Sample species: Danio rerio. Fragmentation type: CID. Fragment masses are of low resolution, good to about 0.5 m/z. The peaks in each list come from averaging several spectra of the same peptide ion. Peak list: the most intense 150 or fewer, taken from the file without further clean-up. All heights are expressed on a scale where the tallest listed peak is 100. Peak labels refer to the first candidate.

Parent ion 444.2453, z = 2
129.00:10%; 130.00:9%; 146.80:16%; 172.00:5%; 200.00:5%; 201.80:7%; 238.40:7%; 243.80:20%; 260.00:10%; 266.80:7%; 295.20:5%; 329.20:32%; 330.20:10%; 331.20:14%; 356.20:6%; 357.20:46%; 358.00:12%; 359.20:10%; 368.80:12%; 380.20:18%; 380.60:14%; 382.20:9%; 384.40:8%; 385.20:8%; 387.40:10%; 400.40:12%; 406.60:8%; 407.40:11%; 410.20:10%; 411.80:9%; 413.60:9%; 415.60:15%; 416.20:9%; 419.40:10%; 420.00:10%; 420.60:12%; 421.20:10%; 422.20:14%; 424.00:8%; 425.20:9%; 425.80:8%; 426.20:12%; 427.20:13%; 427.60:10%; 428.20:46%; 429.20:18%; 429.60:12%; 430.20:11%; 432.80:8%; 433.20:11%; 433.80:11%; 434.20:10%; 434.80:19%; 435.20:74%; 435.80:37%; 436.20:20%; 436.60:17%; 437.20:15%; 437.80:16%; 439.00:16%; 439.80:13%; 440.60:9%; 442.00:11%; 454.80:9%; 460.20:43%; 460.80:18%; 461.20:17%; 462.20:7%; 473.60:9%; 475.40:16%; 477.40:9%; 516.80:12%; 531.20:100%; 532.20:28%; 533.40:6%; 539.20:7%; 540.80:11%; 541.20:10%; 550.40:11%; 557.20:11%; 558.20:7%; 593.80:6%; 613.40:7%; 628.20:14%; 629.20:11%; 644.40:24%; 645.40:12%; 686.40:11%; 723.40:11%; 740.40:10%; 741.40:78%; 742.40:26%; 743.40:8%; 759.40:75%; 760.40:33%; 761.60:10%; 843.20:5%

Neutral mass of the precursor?
M = (m/z − 1.00728) × 2 = 886.476 Da.

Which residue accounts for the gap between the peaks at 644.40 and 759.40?
The difference is 115.00, which corresponds to aspartate (D), residue mass 115.03.

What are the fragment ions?
331.20 → y(3) +AIK
460.20 → y(4) +E
531.20 → y(5) +A
644.40 → y(6) +L
759.40 → y(7) +D
129.00 → b(2) +GA
357.20 → b(4) +DL
428.20 → b(5) +A
557.20 → b(6) +E
628.20 → b(7) +A
741.40 → b(8) +I
410.20 → b(5)-H2O
539.20 → b(6)-H2O
435.20 → precursor-H2O 2+
429.20 → b(5) isotope
532.20 → y(5) isotope
645.40 → y(6) isotope
760.40 → y(7) isotope

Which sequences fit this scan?
GADLAEAIK (confident)

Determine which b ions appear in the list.
b2, b4, b5, b6, b7 and b8.